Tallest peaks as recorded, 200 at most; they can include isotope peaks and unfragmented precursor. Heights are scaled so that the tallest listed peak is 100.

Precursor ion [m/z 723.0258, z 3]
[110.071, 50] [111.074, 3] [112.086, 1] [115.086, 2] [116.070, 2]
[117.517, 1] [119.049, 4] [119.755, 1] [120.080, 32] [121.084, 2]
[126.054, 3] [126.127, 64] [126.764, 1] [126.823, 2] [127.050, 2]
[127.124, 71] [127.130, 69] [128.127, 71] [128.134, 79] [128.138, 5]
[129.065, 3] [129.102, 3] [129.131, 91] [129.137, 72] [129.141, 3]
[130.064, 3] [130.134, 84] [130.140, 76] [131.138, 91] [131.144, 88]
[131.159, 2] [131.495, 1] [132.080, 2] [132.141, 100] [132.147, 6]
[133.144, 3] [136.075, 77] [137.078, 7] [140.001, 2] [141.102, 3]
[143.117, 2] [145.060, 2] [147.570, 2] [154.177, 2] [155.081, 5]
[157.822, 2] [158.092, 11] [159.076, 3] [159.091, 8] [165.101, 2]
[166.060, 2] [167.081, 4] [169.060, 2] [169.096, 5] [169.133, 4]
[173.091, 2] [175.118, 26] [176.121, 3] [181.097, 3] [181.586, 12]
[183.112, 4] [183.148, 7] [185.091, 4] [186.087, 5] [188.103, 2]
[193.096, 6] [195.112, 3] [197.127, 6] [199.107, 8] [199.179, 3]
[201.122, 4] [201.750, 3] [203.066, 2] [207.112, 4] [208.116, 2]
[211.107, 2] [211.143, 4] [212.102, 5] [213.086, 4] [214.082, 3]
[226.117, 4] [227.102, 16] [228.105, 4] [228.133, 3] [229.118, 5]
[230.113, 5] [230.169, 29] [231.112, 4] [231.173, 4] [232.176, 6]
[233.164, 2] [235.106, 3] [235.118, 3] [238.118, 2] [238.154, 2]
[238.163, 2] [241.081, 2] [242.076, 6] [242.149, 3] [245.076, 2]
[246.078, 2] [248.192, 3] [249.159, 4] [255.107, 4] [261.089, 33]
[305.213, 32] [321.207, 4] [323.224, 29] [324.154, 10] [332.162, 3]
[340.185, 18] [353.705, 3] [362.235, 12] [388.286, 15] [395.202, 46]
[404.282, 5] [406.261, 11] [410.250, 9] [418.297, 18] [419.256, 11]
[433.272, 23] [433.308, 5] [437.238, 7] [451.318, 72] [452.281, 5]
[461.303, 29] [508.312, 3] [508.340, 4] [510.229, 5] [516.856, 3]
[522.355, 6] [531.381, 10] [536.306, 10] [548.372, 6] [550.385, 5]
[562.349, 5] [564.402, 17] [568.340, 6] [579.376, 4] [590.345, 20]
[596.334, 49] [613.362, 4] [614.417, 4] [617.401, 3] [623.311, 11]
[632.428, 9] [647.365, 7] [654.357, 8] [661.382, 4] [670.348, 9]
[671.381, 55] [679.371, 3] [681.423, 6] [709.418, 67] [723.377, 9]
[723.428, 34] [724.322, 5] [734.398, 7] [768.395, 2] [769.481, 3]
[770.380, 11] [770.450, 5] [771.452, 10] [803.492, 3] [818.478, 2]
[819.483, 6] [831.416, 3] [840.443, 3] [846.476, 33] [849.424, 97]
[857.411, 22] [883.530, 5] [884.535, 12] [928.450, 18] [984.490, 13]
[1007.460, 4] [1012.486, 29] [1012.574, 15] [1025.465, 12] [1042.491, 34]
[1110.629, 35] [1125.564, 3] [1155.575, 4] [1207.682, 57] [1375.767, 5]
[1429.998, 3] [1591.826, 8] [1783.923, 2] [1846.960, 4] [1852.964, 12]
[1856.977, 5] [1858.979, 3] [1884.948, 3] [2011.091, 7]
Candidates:
1) [+304.2071]-GVEGSDYINASFIDGYR: 50%
2) [+304.2071]-GVEGSDYINASFLDGYR: 50%
Peak assignments, taking the likeliest candidate:
112.086 → imm. R-NH3
120.080 → imm. F
121.084 → imm. F M+1
126.127 → tag reporter
127.124 → tag reporter
127.130 → tag reporter
128.127 → tag reporter
128.134 → tag reporter
128.138 → tag reporter
129.131 → tag reporter
129.137 → tag reporter
129.141 → tag reporter
130.134 → tag reporter
130.140 → tag reporter
131.138 → tag reporter
131.144 → tag reporter
132.141 → tag reporter
132.147 → tag reporter
133.144 → tag reporter
136.075 → imm. Y
137.078 → imm. Y M+1
158.092 → y(1)-NH3
175.118 → y(1)
176.121 → y(1) M+1
305.213 → cleaved tag
362.235 → b(1)
395.202 → y(3)
433.308 → a(2)
461.303 → b(2)
510.229 → y(4)
562.349 → a(3)
590.345 → b(3)
623.311 → y(5)
647.365 → b(4)
734.398 → b(5)
770.380 → y(6)
831.416 → b(6)-H2O
849.424 → b(6)
857.411 → y(7)
928.450 → y(8)
984.490 → a(7)
1012.486 → b(7)
1025.465 → y(9)-NH3
1042.491 → y(9)
1125.564 → b(8)
1155.575 → y(10)
Further peaks fit a co-eluting peptide: [+304.2071]-QYLHLPPEIVPASLQR/3 at m/z 722.42, with b(2) 596.334, y(6) 671.381, b(3) 709.418, y(7) 770.450, b(4) 846.476, y(8) 883.530, y(9) 1012.574

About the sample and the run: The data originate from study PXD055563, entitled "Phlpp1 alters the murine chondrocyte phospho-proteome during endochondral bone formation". Organism of origin: Mus musculus. Sample details: material: chondrocytes; extract: total protein (unenriched); fraction: 11. The digestion used trypsin. The instrument in this experiment was Orbitrap Fusion Lumos.